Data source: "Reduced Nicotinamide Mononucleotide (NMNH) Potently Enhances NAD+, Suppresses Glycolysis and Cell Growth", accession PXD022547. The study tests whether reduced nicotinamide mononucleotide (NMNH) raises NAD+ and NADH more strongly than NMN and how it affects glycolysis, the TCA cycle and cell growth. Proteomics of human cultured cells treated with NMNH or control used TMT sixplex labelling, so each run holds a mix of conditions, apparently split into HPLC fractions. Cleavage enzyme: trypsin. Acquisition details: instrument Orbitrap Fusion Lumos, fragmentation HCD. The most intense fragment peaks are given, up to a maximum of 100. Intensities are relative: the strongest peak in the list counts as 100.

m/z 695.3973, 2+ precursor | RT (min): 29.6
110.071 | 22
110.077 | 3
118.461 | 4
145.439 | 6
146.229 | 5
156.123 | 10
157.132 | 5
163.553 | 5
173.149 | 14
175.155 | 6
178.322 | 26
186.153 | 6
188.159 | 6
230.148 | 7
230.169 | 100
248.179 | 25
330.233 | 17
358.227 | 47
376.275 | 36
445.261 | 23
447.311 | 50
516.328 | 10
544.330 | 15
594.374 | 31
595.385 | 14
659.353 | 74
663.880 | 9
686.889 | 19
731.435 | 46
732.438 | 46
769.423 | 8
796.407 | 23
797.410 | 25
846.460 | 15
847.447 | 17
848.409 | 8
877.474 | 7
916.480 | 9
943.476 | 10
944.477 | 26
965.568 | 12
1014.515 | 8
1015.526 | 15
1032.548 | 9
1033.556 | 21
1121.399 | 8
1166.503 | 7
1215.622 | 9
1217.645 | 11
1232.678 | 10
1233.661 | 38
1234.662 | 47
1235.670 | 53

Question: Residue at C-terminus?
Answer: Lysine [K].

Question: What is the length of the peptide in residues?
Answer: The peptide is 8 residues long.

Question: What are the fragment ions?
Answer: 376.275 is y1, 447.311 is y2, 594.374 is y3, 731.435 is y4, 846.460 is y5, 1032.548 is y7, 358.227 is b1, 445.261 is b2, 544.330 is b3, 659.353 is b4, 796.407 is b5, 943.476 is b6, 1014.515 is b7, 1015.526 is y7-17, 330.233 is a1, 516.328 is a3, 686.889 is precursor-17(2+), 110.071 is imm(H), 230.169 is whole tag

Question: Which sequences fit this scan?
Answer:
1) [TMT6plex]-QSVDHFAK[TMT6plex] [firm]

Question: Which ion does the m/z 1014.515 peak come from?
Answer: The peak at m/z 1014.515 comes from b7, that is, the first 7 residues (QSVDHFA), charge 1+.